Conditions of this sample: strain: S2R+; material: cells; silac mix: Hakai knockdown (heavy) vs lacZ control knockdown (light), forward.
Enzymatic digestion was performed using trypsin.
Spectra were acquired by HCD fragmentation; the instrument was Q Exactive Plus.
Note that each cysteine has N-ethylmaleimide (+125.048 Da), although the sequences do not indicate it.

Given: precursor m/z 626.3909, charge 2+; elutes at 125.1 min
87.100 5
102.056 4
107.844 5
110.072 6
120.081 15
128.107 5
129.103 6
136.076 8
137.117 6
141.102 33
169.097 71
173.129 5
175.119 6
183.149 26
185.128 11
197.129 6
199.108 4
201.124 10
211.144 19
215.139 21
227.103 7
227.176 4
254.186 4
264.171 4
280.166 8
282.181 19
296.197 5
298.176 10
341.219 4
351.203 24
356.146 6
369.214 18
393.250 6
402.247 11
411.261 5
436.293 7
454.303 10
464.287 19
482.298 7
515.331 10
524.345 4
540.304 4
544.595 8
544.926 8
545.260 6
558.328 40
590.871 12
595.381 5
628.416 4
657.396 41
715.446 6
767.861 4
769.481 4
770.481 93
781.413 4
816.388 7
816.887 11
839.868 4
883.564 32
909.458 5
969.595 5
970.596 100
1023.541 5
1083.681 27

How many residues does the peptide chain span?
11 residues.

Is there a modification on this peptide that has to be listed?
Yes, it has a heavy SILAC label on R11.

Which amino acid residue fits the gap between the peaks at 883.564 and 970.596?
Gap 87.032: serine (S), residue mass 87.032.

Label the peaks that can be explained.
[(185.128, "y1"), (558.328, "y4"), (657.396, "y5"), (770.481, "y6"), (883.564, "y7"), (970.596, "y8"), (1083.681, "y9"), (590.871, "y10++"), (169.097, "b2"), (282.181, "b3"), (369.214, "b4"), (482.298, "b5"), (595.381, "b6"), (264.171, "b3-H2O"), (351.203, "b4-H2O"), (464.287, "b5-H2O"), (141.102, "a2"), (254.186, "a3"), (341.219, "a4"), (454.303, "a5"), (173.129, "int. IS-CO"), (183.149, "int. PI-CO"), (197.129, "int. VP"), (201.124, "int. IS"), (211.144, "int. PI"), (227.176, "int. II"), (280.166, "int. PIS-H2O"), (298.176, "int. PIS"), (411.261, "int. PISI"), (524.345, "int. PISII"), (136.076, "Imm-Y")]

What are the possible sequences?
APISIIVPIYR[Label:13C(6)15N(4)]
Confidence in the match: very high
Other possibilities: none

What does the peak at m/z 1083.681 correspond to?
At m/z 1083.681: y9, corresponding to the last 9 residues (ISIIVPIYR), charge 1+.